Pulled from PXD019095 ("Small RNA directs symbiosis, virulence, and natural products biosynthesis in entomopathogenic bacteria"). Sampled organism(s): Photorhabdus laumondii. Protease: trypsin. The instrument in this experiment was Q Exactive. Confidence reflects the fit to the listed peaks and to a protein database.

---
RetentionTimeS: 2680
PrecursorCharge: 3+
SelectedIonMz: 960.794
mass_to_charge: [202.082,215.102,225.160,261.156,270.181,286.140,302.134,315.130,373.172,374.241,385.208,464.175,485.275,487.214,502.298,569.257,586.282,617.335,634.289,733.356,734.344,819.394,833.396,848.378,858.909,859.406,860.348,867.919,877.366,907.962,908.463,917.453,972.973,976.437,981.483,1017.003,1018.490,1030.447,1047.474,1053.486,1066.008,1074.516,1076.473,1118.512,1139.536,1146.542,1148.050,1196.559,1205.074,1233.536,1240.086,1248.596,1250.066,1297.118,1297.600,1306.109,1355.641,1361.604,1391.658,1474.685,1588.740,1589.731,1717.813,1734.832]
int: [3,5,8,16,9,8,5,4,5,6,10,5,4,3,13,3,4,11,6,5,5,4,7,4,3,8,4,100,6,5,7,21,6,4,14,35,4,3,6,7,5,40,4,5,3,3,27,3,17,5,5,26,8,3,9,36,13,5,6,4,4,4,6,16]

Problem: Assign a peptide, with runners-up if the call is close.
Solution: VAVDSNFDAQVPGLREEGYTDDQLNK [confident, 99%]

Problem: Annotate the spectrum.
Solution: 202.082 is int. SN, 215.102 is int. VD, 261.156 is y2, 270.181 is b3, 286.140 is int. AVD, 302.134 is int. VDS, 315.130 is int. DAQ, 373.172 is int. AVDS, 374.241 is y3, 385.208 is b4, 464.175 is int. DSNF, 485.275 is y4-17, 502.298 is y4, 569.257 is b6-17, 586.282 is b6, 733.356 is b7, 734.344 is y12^2+, 819.394 is y14^2+, 833.396 is y7, 848.378 is b8, 858.909 is y15-18^2+, 859.406 is y15-17^2+, 867.919 is y15^2+, 917.453 is y16^2+, 972.973 is y17-17^2+, 981.483 is y17^2+, 1017.003 is y18^2+, 1030.447 is b10-17, 1047.474 is b10, 1053.486 is y9, 1066.008 is b20-18^2+, 1074.516 is y19^2+, 1139.536 is y20-17^2+, 1146.542 is b11, 1148.050 is y20^2+, 1196.559 is y21-17^2+, 1205.074 is y21^2+, 1240.086 is y22-17^2+, 1248.596 is y22^2+, 1297.600 is y23-17^2+, 1306.109 is y23^2+, 1355.641 is y24^2+, 1717.813 is y15-17, 1734.832 is y15